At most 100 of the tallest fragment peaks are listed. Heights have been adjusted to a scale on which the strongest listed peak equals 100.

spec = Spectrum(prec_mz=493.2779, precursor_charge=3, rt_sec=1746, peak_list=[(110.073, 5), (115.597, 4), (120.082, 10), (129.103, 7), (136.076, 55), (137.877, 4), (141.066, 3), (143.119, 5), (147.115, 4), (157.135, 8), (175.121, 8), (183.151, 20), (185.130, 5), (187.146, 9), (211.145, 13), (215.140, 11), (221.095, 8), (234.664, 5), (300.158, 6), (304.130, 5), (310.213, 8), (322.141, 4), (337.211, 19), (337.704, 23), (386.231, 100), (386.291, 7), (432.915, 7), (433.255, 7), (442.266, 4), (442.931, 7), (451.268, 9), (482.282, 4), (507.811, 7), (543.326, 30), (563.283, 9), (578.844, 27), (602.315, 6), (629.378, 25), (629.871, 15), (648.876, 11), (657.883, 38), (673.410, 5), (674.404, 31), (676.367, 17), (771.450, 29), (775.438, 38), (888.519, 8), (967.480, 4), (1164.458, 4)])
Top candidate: YGTAALLDLTAGRR (secure)
Modifications: none | Calculated monoisotopic mass: 1476.8049 Da | Bond coverage: 8 of 13 | Neutral mass: 1476.812 Da
Peaks accounted for: 136.076 Y immonium, 175.121 y1, 221.095 b2, 304.130 b3-H2O, 322.141 b3, 337.211 y6^2+, 386.231 y11^3+, 442.266 y8-H2O^2+, 451.268 y8^2+, 507.811 y9^2+, 543.326 y10^2+, 578.844 y11^2+, 629.378 y12^2+, 648.876 y13-H2O^2+, 657.883 y13^2+, 673.410 y6

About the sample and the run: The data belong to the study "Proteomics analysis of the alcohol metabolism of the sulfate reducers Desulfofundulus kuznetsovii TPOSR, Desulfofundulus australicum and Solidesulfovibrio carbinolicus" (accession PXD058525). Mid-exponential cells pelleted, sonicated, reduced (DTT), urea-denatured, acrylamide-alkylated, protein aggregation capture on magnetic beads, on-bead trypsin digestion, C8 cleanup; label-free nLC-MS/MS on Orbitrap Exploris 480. Sample details: material: cells; genotype: wild type; treatment: electron donor: methanol; dose: 20 mM; medium: sulfate basal medium with cobalt and vitamin B12; time: mid-exponential phase. For digestion, trypsin was used. These are HCD spectra acquired on Orbitrap Exploris 480.